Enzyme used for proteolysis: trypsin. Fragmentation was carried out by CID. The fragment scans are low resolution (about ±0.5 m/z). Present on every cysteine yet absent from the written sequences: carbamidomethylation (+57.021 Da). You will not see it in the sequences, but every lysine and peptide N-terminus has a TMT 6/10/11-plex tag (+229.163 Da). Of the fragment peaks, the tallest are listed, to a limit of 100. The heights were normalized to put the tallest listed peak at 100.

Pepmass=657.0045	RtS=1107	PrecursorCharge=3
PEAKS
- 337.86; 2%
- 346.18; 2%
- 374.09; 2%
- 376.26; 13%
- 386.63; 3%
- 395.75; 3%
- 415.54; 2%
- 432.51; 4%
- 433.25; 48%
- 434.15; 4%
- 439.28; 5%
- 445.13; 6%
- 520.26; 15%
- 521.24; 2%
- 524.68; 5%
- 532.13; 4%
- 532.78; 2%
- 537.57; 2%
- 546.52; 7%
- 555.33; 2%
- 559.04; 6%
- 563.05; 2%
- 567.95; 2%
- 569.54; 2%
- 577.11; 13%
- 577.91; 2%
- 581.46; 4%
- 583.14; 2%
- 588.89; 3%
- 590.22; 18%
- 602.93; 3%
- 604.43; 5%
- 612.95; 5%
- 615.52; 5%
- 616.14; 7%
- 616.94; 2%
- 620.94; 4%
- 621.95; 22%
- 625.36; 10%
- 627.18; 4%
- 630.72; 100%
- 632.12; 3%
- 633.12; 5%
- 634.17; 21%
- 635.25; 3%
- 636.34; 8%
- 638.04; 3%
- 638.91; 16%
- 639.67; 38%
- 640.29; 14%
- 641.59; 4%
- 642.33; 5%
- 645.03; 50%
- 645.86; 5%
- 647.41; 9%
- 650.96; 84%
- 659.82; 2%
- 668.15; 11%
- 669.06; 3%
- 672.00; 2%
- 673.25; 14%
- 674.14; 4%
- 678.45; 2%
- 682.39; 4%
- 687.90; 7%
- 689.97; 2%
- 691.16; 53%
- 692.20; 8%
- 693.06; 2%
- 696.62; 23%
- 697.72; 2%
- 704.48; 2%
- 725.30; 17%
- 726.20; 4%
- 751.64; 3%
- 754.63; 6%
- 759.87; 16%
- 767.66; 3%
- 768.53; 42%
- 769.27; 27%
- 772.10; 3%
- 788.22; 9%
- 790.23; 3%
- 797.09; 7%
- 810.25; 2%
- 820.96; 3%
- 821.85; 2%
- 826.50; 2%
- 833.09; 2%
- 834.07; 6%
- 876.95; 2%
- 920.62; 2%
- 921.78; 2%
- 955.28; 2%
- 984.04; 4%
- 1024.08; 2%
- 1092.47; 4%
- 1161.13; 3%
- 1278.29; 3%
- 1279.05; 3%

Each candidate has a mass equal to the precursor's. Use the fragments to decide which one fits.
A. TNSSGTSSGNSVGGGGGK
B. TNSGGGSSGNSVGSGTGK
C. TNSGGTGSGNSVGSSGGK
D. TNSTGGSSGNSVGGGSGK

Option: D; peptide: TNSTGGSSGNSVGGGSGK. Series b and y, matched ions: 6 for A, 16 for B, 10 for C and 22 for D.

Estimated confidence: 99%
Peak assignments: 376.26 y1+; 433.25 y2+; 520.26 y3+; 577.11 y4+; 634.17 y5+; 691.16 y6+; 790.23 y7+; 524.68 y10++; 445.13 b2+; 532.13 b3+; 633.12 b4+; 1092.47 b10+; 590.22 b11++; 639.67 b12++; 668.15 b13++; 696.62 b14++; 725.30 b15++; 768.53 b16++; 630.72 b12-H2O++; 759.87 b16-H2O++; 788.22 b17-H2O++; 673.25 b5-NH3+ or y6-H2O+; 650.96 precursor-H2O+++; 434.15 y2+ isotope; 521.24 y3+ isotope; 635.25 y5+ isotope; 692.20 y6+ isotope